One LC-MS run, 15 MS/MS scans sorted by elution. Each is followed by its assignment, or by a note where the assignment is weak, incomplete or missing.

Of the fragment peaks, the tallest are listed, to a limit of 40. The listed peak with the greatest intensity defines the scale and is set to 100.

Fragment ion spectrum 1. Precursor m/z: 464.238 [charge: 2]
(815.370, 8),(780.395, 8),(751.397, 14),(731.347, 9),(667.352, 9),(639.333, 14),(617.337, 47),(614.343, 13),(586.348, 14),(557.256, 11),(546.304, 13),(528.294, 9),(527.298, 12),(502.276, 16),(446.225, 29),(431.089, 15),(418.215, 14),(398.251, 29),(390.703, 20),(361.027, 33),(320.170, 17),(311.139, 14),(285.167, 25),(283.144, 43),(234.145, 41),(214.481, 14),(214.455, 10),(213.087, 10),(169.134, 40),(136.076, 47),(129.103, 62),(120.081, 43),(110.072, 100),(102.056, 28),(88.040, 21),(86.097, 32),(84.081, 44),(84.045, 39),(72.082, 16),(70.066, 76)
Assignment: FYAKENR
Conf.: 35%
Also possible: none in contention
Peak annotations: E-H2O immonium 84.045, K-NH3 immonium 84.081, E immonium 102.056, F immonium 120.081, Y immonium 136.076, a2 283.144, b2 311.139, y6²⁺ 390.703, y4-H2O 528.294, y4 546.304, y5 617.337, y6 780.395
Further peaks fit a co-eluting peptide: RFGGPVHHQAQR (3+, m/z 463.91): y4 502.276, b6 614.343, y5 639.333, b7 751.397

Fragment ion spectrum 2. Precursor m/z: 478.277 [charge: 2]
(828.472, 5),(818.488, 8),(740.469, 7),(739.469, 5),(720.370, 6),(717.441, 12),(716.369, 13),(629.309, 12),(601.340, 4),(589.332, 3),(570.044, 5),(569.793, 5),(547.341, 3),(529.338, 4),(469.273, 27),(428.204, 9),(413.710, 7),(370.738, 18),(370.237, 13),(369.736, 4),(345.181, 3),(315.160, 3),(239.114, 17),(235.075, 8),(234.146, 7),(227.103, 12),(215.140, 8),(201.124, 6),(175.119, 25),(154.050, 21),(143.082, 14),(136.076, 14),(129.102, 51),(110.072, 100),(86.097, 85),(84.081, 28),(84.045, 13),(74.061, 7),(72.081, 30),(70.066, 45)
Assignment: HTGIKPFR
Conf.: 45%
Also possible: none in contention
Peak annotations: P immonium 70.066, T immonium 74.061, K-NH3 immonium 84.081, L/I immonium 86.097, H immonium 110.072, y1 175.119, b2 239.114, precursor-H2O²⁺ 469.273, y4 547.341, y6 717.441, y7 818.488

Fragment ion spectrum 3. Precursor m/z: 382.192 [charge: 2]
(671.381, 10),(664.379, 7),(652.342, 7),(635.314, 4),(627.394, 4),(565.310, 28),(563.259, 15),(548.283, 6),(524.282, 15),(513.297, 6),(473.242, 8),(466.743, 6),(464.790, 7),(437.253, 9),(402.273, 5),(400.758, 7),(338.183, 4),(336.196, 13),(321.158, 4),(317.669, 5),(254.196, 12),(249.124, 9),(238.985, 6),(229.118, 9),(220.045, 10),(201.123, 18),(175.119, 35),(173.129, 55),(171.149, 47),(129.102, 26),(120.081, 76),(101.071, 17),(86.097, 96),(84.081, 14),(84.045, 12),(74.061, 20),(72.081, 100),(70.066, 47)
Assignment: unknown

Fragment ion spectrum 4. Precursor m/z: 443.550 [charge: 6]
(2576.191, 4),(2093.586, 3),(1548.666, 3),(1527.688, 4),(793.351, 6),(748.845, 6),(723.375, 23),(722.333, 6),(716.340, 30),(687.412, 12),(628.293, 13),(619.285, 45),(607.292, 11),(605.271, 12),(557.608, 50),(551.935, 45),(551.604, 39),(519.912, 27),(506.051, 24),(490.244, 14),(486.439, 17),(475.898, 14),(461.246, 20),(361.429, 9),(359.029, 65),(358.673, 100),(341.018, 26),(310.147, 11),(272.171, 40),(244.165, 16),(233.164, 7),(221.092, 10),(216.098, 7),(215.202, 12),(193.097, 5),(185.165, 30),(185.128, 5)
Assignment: no peptide assigned

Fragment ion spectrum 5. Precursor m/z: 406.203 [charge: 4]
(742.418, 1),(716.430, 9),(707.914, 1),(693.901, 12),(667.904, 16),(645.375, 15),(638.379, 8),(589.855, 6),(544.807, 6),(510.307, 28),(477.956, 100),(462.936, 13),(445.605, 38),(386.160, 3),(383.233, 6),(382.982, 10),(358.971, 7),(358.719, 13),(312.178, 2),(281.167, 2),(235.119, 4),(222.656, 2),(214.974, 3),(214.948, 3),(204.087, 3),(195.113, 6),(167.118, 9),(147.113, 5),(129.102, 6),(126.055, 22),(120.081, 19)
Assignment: none found

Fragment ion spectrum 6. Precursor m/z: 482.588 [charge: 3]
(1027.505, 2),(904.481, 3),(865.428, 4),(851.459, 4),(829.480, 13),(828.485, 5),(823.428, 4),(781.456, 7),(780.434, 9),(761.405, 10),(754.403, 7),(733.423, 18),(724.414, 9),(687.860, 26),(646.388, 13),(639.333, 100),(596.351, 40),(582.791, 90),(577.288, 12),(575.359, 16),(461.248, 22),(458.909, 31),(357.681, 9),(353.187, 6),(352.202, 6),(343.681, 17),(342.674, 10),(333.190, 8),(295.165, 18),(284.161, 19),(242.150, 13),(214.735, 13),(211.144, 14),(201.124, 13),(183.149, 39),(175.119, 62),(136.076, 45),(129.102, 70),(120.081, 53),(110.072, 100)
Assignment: APLNEGREFVGTR
Conf.: 90%
Also possible: none in contention
Peak annotations: F immonium 120.081, y1 175.119, y3 333.190, y12³⁺ 458.909, y8²⁺ 461.248, b11-NH3²⁺ 577.288, y10²⁺ 582.791, y11²⁺ 639.333, y12²⁺ 687.860

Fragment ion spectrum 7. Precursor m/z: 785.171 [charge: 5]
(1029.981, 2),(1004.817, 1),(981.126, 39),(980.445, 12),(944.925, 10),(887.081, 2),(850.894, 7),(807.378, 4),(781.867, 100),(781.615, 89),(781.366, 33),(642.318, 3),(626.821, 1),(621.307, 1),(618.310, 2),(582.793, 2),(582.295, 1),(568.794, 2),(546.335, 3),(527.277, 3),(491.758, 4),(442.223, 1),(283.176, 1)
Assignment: unknown

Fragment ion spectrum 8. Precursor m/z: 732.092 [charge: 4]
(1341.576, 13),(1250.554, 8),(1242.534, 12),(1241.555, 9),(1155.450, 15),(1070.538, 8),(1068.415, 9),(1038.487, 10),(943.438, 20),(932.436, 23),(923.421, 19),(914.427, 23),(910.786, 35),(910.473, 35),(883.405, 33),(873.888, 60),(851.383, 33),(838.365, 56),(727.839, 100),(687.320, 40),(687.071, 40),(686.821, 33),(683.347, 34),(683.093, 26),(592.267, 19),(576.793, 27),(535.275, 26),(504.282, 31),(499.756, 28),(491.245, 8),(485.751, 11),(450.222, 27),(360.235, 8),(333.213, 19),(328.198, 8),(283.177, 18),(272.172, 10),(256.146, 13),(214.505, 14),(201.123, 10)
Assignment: unknown

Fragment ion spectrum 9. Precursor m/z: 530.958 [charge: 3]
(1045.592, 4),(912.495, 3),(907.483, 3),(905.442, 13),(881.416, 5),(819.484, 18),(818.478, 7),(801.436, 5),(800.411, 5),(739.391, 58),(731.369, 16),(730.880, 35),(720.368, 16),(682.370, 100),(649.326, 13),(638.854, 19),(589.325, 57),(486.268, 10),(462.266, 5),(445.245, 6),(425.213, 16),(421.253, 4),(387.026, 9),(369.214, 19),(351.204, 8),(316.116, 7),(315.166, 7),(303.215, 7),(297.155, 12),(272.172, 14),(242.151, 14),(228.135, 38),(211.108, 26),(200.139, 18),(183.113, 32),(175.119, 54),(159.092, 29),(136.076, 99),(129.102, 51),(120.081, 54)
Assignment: LNSVDPVRFTISSR
Conf.: 90%
Also possible: none in contention
Peak annotations: F immonium 120.081, y1 175.119, a2 200.139, b2-NH3 211.108, b2 228.135, b3-H2O 297.155, b3 315.166, y4-NH3 445.245, y4 462.266, y10²⁺ 589.325, y11²⁺ 638.854, y12²⁺ 682.370, y13-NH3²⁺ 730.880, y13²⁺ 739.391
Further peaks fit a co-eluting peptide: RISEYAANIFYSR (3+, m/z 530.61): y3 425.213, b4 486.268, b5 649.326, b6 720.368, b8 905.442

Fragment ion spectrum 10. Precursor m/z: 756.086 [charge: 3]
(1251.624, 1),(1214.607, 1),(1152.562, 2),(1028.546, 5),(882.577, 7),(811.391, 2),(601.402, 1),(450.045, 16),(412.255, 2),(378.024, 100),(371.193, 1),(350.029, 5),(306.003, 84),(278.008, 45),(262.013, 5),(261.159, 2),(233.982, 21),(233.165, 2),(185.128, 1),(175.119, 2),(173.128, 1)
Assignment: unknown

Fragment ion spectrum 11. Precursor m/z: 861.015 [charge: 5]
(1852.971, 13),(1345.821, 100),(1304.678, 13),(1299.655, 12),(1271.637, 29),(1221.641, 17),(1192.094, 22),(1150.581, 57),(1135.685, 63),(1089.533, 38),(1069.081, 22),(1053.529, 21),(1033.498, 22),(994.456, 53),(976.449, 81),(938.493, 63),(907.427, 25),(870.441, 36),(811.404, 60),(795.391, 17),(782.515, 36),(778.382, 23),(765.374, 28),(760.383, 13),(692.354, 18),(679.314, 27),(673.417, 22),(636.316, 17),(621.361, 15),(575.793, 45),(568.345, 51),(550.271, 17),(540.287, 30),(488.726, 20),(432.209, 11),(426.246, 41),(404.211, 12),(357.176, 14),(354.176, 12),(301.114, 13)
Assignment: unknown

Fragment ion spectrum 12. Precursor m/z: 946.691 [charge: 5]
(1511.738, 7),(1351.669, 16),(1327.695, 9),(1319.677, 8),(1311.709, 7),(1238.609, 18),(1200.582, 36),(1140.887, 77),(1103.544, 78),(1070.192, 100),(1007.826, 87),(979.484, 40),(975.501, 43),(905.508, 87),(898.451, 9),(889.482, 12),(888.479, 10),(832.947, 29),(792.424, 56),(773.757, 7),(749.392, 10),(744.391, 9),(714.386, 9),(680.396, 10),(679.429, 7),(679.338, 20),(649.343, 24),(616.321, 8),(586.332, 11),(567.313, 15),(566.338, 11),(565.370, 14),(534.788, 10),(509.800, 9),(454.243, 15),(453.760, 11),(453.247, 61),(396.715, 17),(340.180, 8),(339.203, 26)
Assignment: no reliable match

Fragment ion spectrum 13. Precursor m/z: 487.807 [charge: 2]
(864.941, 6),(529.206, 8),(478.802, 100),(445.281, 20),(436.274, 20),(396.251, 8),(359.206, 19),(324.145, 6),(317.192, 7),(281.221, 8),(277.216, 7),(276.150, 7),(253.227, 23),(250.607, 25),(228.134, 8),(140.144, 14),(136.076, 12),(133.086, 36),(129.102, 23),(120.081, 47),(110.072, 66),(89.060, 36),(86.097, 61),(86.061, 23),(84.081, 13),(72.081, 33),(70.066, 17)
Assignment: unknown

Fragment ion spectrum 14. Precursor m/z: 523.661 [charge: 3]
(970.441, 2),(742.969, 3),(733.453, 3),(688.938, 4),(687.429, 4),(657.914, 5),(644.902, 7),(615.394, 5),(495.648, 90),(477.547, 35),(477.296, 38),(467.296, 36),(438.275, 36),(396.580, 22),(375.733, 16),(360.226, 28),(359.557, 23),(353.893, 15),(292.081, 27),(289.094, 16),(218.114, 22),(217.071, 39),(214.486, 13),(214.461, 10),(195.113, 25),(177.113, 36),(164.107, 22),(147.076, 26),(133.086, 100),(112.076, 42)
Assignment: unassigned

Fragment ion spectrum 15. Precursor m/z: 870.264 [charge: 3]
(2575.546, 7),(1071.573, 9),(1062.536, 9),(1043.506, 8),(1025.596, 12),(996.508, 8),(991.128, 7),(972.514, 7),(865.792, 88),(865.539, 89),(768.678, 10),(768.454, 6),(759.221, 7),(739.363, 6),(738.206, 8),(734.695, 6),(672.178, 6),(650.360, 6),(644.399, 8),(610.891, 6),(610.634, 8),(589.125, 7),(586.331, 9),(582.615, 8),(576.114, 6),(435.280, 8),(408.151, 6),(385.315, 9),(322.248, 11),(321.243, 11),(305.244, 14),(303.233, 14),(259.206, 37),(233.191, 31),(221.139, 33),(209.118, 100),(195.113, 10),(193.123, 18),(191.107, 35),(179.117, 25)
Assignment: unidentified

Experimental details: Sample source (organism): Mus musculus. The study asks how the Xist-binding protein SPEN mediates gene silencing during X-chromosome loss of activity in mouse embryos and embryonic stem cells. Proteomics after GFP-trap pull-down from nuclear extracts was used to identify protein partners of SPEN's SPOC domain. The sample: material: nuclear extract; extract: GFP-trap immunoprecipitate. The proteins were cleaved with trypsin. The fragmentation method was HCD, and the measurements were made on Q Exactive HF-X.